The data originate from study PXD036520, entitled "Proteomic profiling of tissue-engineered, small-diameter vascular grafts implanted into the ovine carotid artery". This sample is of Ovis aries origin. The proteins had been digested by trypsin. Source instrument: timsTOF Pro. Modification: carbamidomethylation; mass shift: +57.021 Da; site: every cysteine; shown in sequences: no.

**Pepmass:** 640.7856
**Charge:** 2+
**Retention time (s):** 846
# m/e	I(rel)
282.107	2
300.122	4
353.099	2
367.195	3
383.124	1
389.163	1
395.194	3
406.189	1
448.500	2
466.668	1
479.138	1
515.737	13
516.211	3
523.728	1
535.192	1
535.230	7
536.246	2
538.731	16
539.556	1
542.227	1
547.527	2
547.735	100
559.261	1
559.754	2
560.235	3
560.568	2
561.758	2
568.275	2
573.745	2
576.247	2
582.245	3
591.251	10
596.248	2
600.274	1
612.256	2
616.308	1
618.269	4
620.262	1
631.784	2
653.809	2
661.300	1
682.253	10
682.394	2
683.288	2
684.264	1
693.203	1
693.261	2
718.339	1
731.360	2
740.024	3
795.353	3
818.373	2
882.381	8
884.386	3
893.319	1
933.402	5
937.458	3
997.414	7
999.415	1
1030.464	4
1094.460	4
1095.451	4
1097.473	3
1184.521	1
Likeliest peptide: VSPDSIM(ox)ECAR (confident, 99%)
Precursor error: +2.3 ppm
Bonds covered: 7 of 10
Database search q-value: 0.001
Residues whose order the peaks leave open: I6-M7, C9-R11
Peak identities: 547.735 y9^2; 538.731 y9-H2O^2; 515.737 y9-CH4SO^2; 591.251 y10^2; 882.381 y7; 535.230 y4; 997.414 y8; 1094.460 y9; 618.269 y5-CH4SO; 1030.464 y9-CH4SO; 795.353 y6; 582.245 y10-H2O^2; 560.235 int PDSIM(ox); 631.784 precursor-H2O^2; 389.163 y3-NH3; 406.189 y3